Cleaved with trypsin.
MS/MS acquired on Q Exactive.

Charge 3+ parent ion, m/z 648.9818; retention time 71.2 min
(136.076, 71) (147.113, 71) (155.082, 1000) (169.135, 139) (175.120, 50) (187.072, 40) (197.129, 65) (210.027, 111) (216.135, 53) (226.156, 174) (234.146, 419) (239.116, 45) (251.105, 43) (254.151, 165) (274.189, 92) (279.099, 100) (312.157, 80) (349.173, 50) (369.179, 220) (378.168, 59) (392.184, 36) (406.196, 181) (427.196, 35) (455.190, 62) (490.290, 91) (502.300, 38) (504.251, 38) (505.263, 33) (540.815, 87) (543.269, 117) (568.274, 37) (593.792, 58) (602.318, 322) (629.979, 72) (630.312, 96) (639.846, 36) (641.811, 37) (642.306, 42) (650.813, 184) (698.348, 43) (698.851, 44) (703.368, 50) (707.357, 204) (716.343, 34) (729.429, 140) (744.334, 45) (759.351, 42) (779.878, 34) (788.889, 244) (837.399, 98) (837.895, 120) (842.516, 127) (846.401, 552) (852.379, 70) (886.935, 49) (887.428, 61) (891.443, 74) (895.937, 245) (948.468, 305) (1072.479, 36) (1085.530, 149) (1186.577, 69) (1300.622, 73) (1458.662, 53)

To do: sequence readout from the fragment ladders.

Precursor m/z 648.9818, charge 3+, neutral mass 1943.924 Da.

For the y series, read from the C-terminus and start from water plus a proton (19.018):
y1 147.113: +128.095 = K
y2 234.146: +87.033 = S
y3 349.173: +115.027 = D
y4 406.196: +57.023 = G
y5 505.263: +99.067 = V
y6 602.318: +97.055 = P
y7 703.368: +101.050 = T
y9 891.443: +188.075 = possibly G + M, or S + T (order not shown)
y10 948.468: +57.025 = G
y11 1085.530: +137.062 = H
y12 1186.577: +101.047 = T
y13 1300.622: +114.045 = N
Delta mass, final y ion to intact peptide (MH+): 644.31 = unidentified residues

Take a proton (1.007) as the start and read the b series from the N-terminus:
b2 155.082: +154.075 = possibly G + P (order not shown)
b3 254.151: +99.069 = V
b4 369.179: +115.028 = D

From b 369.179, y 1300.622 and the neutral mass: 276.14 = possibly L/I + Y (order not shown)

So far the sequence reads [gap 154.075]VD[gap 276.14]NTHG[gap 188.075]TPVGDSK, with masses in place of the unread parts.

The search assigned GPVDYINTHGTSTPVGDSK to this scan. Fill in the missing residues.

154.075 Da is GP, whose residues add up to 154.074.
276.14 Da is YI, whose residues add up to 276.147.
188.075 Da is TS, whose residues add up to 188.080.
The whole peptide comes to 1943.922 Da, against 1943.924 measured.

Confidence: 0.99
Ion assignments: 136.076 [Y immonium] | 147.113 [y1] | 155.082 [b2] | 169.135 [PV-CO internal] | 197.129 [PV internal] | 216.135 [y2-H2O] | 226.156 [a3] | 234.146 [y2] | 239.116 [TH internal] | 251.105 [DY-CO internal] | 254.151 [b3] | 279.099 [DY internal] | 312.157 [PVD internal] | 349.173 [y3] | 369.179 [b4] | 378.168 [VDY internal] | 392.184 [DYI internal] | 406.196 [y4] | 505.263 [y5] | 543.269 [y11++] | 593.792 [y12++] | 602.318 [y6] | 629.979 [y18+++] | 630.312 [y18+++ isotope] | 641.811 [y13-H2O++] | 642.306 [y13-NH3++] | 650.813 [y13++] | 698.348 [y14-H2O++] | 698.851 [y14-H2O++ isotope] | 703.368 [y7] | 707.357 [y14++] | 779.878 [y15-H2O++] | 788.889 [y15++] | 837.399 [y16-H2O++] | 837.895 [y16-NH3++] | 846.401 [y16++] | 886.935 [y17-H2O++] | 887.428 [y17-NH3++] | 891.443 [y9] | 895.937 [y17++] | 948.468 [y10] | 1085.530 [y11] | 1186.577 [y12] | 1300.622 [y13]